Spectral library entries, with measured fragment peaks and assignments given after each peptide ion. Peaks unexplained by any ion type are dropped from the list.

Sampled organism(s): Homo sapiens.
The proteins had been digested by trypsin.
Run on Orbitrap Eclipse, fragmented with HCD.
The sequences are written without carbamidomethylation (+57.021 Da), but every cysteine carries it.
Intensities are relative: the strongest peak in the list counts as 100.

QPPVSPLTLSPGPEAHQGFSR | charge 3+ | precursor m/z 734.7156
110.072 4 immonium H
120.080 12 immonium F
169.134 30 internal PV-CO
197.128 8 internal PV
208.108 30 b2-H2O
209.091 11 b2-NH3
211.144 7 internal PL
266.151 14 internal PVS-H2O
284.161 35 internal PVS
294.183 12 internal PPV
306.146 8 b3-NH3
312.192 10 internal PLT
466.238 11 y4
492.247 20 b5-NH3
512.310 10 internal PLTLS
514.750 17 y9²⁺
543.254 17 y10²⁺
591.789 86 y11²⁺
594.303 17 y5
635.304 32 y12²⁺
701.393 12 b7-H2O
728.712 13 parent-H2O³⁺
729.045 27 parent-NH3³⁺
731.362 14 y6
742.374 10 y14²⁺
802.403 16 y7
847.434 36 y16²⁺
847.942 45 y16²⁺ isotope
989.008 20 y19²⁺
1002.548 19 b10-H2O
1028.499 15 y9
1085.527 21 y10
1182.570 100 y11
1269.603 34 y12
Conf.: 0.99

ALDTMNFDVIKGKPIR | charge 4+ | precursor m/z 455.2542
120.080 30 immonium F
157.133 100 a2
175.119 35 y1
185.128 24 b2
282.147 6 b3-H2O
300.156 6 b3
314.220 6 internal KGK
349.738 18 y6²⁺
377.145 11 internal NFD
385.257 33 y3
401.201 8 b4
406.281 11 y7²⁺
476.214 11 internal NFDV
513.332 32 y9²⁺
570.374 80 y5
586.863 32 y10²⁺
635.370 18 y11-NH3²⁺
635.874 20 y11-NH3²⁺ isotope
643.885 62 y11²⁺
698.469 49 y6
700.891 13 y12-NH3²⁺
709.407 39 y12²⁺
811.556 29 y7
910.630 11 y8
1025.651 15 y9
Conf.: 0.99

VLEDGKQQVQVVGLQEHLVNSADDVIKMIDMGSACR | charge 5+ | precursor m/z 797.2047
175.119 6 y1
185.165 100 a2
213.160 53 b2
216.099 8 internal GSA
449.734 10 b8²⁺
550.240 20 y5
563.302 11 b10²⁺
584.770 33 y10²⁺
612.828 10 b11²⁺
641.309 10 y11²⁺
681.281 32 y6
690.847 12 y12²⁺
748.353 10 y13²⁺
887.097 26 y24³⁺
887.430 56 y24³⁺ isotope
898.462 29 b8
909.403 37 y8
920.121 31 y25³⁺
941.924 15 y17²⁺
953.140 26 y26³⁺
991.480 36 y18²⁺
1040.435 56 y9
1048.018 16 y19²⁺
1116.533 12 y20²⁺
1168.531 24 y10
1181.074 17 y21²⁺
1245.088 13 y22²⁺
1301.657 17 b24²⁺
1330.130 12 y24²⁺
Conf.: 0.99